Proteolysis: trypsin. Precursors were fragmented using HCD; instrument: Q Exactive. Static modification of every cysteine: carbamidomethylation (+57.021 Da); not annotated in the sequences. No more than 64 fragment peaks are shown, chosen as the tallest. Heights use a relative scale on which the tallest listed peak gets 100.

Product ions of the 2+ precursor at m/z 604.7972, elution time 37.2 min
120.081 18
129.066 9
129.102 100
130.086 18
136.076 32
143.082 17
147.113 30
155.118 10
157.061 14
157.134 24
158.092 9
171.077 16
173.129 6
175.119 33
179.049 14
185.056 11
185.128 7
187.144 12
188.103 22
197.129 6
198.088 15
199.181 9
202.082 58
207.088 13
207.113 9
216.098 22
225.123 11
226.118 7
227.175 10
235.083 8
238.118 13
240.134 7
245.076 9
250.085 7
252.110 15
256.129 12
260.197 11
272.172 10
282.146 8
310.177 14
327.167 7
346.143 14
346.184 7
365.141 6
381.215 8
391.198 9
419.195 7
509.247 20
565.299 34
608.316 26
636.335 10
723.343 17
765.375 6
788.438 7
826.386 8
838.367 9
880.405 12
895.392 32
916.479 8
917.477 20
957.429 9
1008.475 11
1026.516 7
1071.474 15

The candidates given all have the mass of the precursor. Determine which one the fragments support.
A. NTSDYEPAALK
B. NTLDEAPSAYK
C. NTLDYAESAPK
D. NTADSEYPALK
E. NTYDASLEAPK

Candidate B. The b and y ion matches total 3 for A, 8 for B, 4 for C, 3 for D and 2 for E.

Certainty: 99%
Assignments:
m/z 129.10: y1-H2O
m/z 565.30: y5
m/z 136.08: imm Y
m/z 147.11: y1
m/z 216.10: b2
m/z 188.10: a2
m/z 130.09: y1-NH3
m/z 198.09: b2-H2O
m/z 310.18: y2
m/z 238.12: internal APS-H2O
m/z 880.41: y8
m/z 256.13: internal APS
m/z 636.34: y6
m/z 381.22: y3
m/z 419.20: internal PSAY
m/z 327.17: internal APSA
m/z 765.38: y7